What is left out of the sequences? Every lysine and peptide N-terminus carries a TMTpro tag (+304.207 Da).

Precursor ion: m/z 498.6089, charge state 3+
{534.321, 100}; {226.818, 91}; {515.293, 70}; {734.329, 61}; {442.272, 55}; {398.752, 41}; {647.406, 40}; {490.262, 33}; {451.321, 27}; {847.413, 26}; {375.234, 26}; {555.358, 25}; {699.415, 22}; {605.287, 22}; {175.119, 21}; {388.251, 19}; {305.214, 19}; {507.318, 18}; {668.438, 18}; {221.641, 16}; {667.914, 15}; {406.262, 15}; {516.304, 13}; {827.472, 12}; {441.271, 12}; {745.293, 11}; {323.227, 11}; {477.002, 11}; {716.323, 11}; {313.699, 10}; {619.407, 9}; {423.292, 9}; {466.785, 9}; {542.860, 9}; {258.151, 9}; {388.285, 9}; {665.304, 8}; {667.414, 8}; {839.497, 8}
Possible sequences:
#1 TQLLEDDSLR | 0.99
Theoretical neutral mass: 1492.8058 Da; Intensity explained: 42%; Bonds covered: 8 of 9; Species: Bdellovibrio bacteriovorus; Residues whose order the peaks leave open: S8-L9
Interpreted peaks: y(1) at 175.12, y(3) at 375.23, y(4) at 490.26, y(5) at 605.29, y(6) at 734.33, y(7) at 847.41, b(1) at 406.26, b(2) at 534.32, b(3) at 647.41, y(6)-H2O at 716.32, b(2)-H2O at 516.30, a(3) at 619.41, cleaved tag at 305.21
Further peaks fit a co-eluting peptide: HLLQALPGSVR [z=3] - y(5) at 515.29, b(2) at 555.36, b(3) at 668.44, y(7) at 699.42, y(8) at 827.47

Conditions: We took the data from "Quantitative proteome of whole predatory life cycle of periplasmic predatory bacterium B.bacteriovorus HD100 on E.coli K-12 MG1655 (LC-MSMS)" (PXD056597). Species of origin: Bdellovibrio bacteriovorus HD100. Recorded for this sample: strain: HD100 and K-12 MG1655; material: cell pellet; genotype: wild type; medium: Ca/HEPES buffer. Proteins were digested with trypsin. Tandem mass spectra were obtained on Orbitrap Fusion Lumos.